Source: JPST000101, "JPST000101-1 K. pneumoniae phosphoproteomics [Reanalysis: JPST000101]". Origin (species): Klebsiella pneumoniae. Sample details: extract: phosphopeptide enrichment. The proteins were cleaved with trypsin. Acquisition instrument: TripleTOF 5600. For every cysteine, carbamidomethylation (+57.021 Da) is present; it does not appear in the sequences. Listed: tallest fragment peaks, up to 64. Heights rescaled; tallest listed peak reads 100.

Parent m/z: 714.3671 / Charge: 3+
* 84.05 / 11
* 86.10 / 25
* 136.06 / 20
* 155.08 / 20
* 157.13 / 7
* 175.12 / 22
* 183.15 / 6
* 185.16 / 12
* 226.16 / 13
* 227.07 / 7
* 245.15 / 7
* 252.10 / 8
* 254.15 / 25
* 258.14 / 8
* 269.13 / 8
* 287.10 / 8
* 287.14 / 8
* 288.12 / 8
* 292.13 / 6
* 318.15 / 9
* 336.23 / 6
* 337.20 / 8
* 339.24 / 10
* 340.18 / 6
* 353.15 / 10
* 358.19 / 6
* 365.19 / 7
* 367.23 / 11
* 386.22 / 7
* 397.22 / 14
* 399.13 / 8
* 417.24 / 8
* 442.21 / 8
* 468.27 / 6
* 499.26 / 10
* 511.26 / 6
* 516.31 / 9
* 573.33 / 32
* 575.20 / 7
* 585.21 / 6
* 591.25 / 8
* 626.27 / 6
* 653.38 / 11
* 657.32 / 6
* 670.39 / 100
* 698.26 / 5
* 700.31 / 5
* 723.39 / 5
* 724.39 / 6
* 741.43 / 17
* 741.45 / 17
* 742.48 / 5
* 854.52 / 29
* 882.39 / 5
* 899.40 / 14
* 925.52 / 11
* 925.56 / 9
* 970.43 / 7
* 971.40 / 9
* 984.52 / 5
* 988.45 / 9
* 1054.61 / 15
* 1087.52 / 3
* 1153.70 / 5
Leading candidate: GPLENDGFSAVEAIAPGVIER (confident)
Modifications: none
Formula: C94H149N25O32
Precursor error: -0.3 ppm
Intensity explained: 50%
Protein: ATP synthase subunit alpha (atpA, A6TG38)
Taxon: Klebsiella pneumoniae
Measured neutral mass: 2140.079 Da
Peaks accounted for:
84.05 → immonium E-H2O
86.10 → immonium L/I
175.12 → y1+
287.10 → int NDG
287.14 → y2-NH3+
417.24 → y3+
511.26 → b5+
516.31 → y4+
573.33 → y5+
626.27 → b6+
653.38 → y6-NH3+
670.39 → y6+
724.39 → y7-NH3+
741.43 → y7+
854.52 → y8+
899.40 → b9-H2O+
925.56 → y9+
970.43 → b10-H2O+
971.40 → b10-NH3+
988.45 → b10+
1054.61 → y10+
1087.52 → b11+